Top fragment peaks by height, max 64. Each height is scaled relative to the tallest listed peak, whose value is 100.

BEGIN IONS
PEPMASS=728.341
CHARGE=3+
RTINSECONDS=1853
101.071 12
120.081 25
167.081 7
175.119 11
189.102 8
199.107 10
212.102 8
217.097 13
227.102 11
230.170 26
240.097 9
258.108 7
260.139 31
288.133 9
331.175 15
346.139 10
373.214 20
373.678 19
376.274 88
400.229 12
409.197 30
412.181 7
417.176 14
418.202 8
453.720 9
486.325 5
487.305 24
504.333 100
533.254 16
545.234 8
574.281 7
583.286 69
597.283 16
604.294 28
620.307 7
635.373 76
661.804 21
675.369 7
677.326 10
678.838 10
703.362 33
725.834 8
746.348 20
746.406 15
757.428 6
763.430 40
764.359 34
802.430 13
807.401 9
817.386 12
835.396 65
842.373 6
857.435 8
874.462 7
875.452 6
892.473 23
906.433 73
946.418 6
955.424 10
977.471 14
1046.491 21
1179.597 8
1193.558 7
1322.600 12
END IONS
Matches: {"(+229.16)-DTSSGSAAAS(+79.97)FEQMQK(+229.16)": "high"}
Chemical formula: C82[13C]8H146N21[15N]2O35PS
Explained intensity: 59%
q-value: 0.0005
Neutral mass: 2182.001 Da
Fragment ions: 376.274 (y1) | 504.333 (y2) | 635.373 (y3) | 763.430 (y4) | 892.473 (y5) | 620.307 (b4) | 677.326 (b5) | 764.359 (b6) | 835.396 (b7) | 906.433 (b8) | 977.471 (b9) | 486.325 (y2-H2O) | 487.305 (y2-NH3) | 746.406 (y4-NH3) | 874.462 (y5-H2O) | 875.452 (y5-NH3) | 1179.597 (y8-H3PO4) | 746.348 (b6-H2O) | 817.386 (b7-H2O) | 1046.491 (b10-H3PO4) | 1193.558 (b11-H3PO4) | 1322.600 (b12-H3PO4) | 807.401 (a7) | 240.097 (internal EQ-H2O) | 258.108 (internal EQ) | 101.071 (Imm-Q) | 120.081 (Imm-F) | 230.170 (whole tag)

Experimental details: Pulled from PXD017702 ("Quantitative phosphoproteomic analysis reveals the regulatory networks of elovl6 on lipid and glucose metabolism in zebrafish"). Species of origin: Danio rerio. Sample details: material: liver; extract: IMAC phosphopeptide enrichment; tmt mix: wild type and elovl6 knockout livers. Digestion: trypsin. Fragmentation by HCD; spectra measured on Q Exactive Plus.